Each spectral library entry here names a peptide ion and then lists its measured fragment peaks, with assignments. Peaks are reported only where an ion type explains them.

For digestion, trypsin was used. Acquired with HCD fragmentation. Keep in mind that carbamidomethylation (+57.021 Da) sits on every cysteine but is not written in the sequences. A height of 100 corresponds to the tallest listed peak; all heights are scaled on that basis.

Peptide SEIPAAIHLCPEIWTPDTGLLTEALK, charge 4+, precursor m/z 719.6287
199.108 6 int TP
213.087 19 int PD
215.139 6 int LT
217.082 100 b2
227.102 14 int PE
231.097 4 int TE
240.134 10 int PAA
251.151 5 int IH
260.197 4 y2
288.135 4 int WT
296.125 4 int TPD-H2O
302.135 8 int TEA
314.134 15 int TPD
330.167 10 b3
331.234 8 y3
340.187 9 int EIP
353.219 5 int IPAA
371.157 8 int PDTG
401.213 4 b8-H2O^2
411.184 4 int HLC
460.278 6 y4
484.240 9 int PDTGL
490.279 11 int PAAIH
561.325 24 y5
570.324 16 y11-H2O^2
579.323 38 y11^2
597.327 5 int PDTGLL
603.363 18 int PAAIHL
629.847 6 y12^2
674.413 30 y6
713.886 4 y13-H2O^2
787.500 11 y7
809.406 4 b14^2
844.516 24 y8
932.508 4 b9
945.568 26 y9
1060.594 18 y10
1092.551 8 b10
1139.637 8 y11-H2O
1140.609 4 y11-NH3
1157.643 82 y11
1216.650 6 y22-NH3^2
1258.689 7 y12
1318.643 11 b12
1431.738 9 b13
Reliability: 0.99

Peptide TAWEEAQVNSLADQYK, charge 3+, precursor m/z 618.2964
129.103 45 y1-H2O
130.087 26 y1-NH3
136.076 100 imm(Y)
145.097 44 a2
147.113 47 y1
159.092 77 imm(W)
173.092 24 b2
310.176 30 y2
315.130 17 int ADQ
360.194 17 y6-H2O^2
421.210 23 y3-NH3
438.234 17 y3
445.173 19 int WEE
488.212 22 b4
516.211 15 int AWEE
553.262 31 y4
624.300 89 y5
688.295 19 b6
720.352 31 y6-NH3
737.386 35 y6
816.362 17 b7
824.416 46 y7
920.450 37 y8-H2O
938.453 41 y8
Reliability: 0.99

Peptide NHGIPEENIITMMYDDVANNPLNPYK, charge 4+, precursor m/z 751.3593
211.146 5 int IP
215.139 11 int IT
226.084 4 int EN-H2O
227.103 8 int PE
227.176 7 int II
228.136 3 int NI
229.095 3 int NN
233.096 22 int TM
233.129 11 int PY-CO
235.085 4 b2-NH3
244.094 10 int EN
252.109 20 b2
261.124 11 int PY
279.097 5 int YD
292.103 8 b3-NH3
309.131 42 b3
310.175 11 y2
325.187 18 int NPL
328.168 6 int ITM-H2O
346.180 7 int ITM
356.145 10 int PEE
364.134 8 int TMM
366.208 6 y6^2
375.169 5 int NPY
394.126 17 int YDD
394.221 13 a4
405.185 8 b4-NH3
407.230 65 y3
410.138 11 int MYD
422.215 83 b4
446.202 13 b8^2
470.190 27 int PEEN
502.747 13 b9^2
504.246 15 y4-NH3
521.275 26 y4
525.165 10 int MYDD
583.276 14 int PEENI
600.803 13 b11-H2O^2
601.302 13 b11-NH3^2
609.811 8 b11^2
648.315 18 b6
696.357 7 int PEENII
731.409 71 y6
777.354 24 b7
845.448 13 y7
873.380 8 b8-H2O
874.364 7 b8-NH3
891.396 100 b8
959.492 28 y8
976.489 11 a9
987.458 9 b9-NH3
1004.481 43 b9
1013.508 7 y9-NH3
1030.535 37 y9
1117.565 9 b10
1359.655 11 y12
1522.714 18 y13
Reliability: 0.99

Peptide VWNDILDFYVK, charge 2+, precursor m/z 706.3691
120.081 100 imm(F)
129.103 23 y1-H2O
130.086 16 y1-NH3
136.076 47 imm(Y)
147.113 32 y1
159.092 49 imm(W)
246.182 18 y2
258.161 53 a2
286.156 31 b2
376.186 8 int LDF
409.245 12 y3
416.156 10 int WND
426.168 6 int DFY
457.228 5 int DILD
515.225 8 b4
556.311 23 y4
648.326 5 y10-NH3^2
671.339 15 y5
784.429 20 y6
897.499 10 y7
1012.529 13 y8
1126.579 39 y9
Reliability: 0.99

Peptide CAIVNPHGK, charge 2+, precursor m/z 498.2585
70.066 43 imm(P)
72.082 23 imm(V)
84.082 23 imm(K-NH3)
86.097 59 imm(L/I)
87.056 4 imm(N)
110.072 36 imm(H)
129.103 29 y1-H2O
130.087 12 y1-NH3
133.043 34 a1
147.113 22 y1
157.134 6 int AI-CO
185.129 8 int AI
185.165 5 int IV-CO
195.087 6 int HG
204.080 100 a2
204.134 31 y2
213.160 4 int IV
214.118 8 int VN
232.075 84 b2
235.119 13 int PH
317.163 6 a3
341.193 24 y3
345.159 35 b3
349.164 5 int NPH
420.237 23 y4-H2O
438.246 46 y4
448.230 5 int VNPH
552.288 14 y5
651.358 40 y6
764.439 31 y7
835.477 11 y8
Reliability: 0.99